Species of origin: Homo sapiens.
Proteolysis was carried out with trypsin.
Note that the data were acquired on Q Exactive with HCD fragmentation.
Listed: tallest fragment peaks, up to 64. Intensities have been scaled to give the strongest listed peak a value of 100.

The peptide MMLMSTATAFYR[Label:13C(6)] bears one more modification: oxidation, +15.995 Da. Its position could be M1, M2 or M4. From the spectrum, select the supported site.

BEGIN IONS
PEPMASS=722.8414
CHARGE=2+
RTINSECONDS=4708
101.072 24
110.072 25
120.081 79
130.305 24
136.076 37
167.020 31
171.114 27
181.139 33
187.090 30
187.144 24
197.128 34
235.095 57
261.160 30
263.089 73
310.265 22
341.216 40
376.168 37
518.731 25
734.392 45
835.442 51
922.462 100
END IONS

A modification at M4 accounts for b2 at 263.089 and b3 at 376.168, whereas one at M2 does not. It is M4, and not M1, that fits b2 at 263.089 and b3 at 376.168. It is on M4, making the peptide MMLM[Oxidation]STATAFYR[Label:13C(6)].

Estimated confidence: 0.99
Marked peaks:
* 120.081 = imm. F
* 136.076 = imm. Y
* 181.139 = y1
* 235.095 = a2
* 263.089 = b2
* 376.168 = b3
* 734.392 = y6
* 835.442 = y7